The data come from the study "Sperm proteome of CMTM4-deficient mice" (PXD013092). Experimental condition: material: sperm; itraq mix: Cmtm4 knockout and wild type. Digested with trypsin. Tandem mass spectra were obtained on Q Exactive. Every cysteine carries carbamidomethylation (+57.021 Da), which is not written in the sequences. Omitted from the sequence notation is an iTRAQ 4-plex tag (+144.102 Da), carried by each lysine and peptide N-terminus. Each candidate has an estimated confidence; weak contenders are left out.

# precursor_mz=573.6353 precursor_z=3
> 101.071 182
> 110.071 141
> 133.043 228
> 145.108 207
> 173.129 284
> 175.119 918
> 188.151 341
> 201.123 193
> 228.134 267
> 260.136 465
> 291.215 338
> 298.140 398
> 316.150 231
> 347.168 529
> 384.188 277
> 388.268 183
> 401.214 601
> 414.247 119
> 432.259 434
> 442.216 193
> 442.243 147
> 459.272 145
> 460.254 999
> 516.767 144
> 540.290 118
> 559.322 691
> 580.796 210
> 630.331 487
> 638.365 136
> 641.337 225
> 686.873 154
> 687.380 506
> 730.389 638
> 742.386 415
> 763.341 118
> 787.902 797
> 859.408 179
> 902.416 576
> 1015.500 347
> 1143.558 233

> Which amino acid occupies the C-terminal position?
R, that is, arginine.

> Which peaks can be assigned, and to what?
175.12 y1 +R, 401.21 y3 +PE, 516.77 y8 2+, 580.80 y9 2+ +Q, 630.33 y10 2+ +V, 686.87 y11 2+ +I, 730.39 y12 2+ +S, 260.14 b1 +D, 347.17 b2 +S, 460.25 b3 +I, 559.32 b4 +V, 687.38 b5 +Q, 384.19 y3-NH3, 540.29 y4-NH3, 641.34 y5-NH3, 742.39 y6-NH3, 902.42 y7-NH3, 1015.50 y8-NH3, 1143.56 y9-NH3, 442.24 b3-H2O, 432.26 a3, 173.13 int SI-CO, 201.12 int SI, 228.13 int VQ, 101.07 imm. Q, 133.04 imm. C(cam), 145.11 tag ion

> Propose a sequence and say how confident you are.
DSIVQLCTTRPER
Chance of being right: 99%
Competing matches: none in contention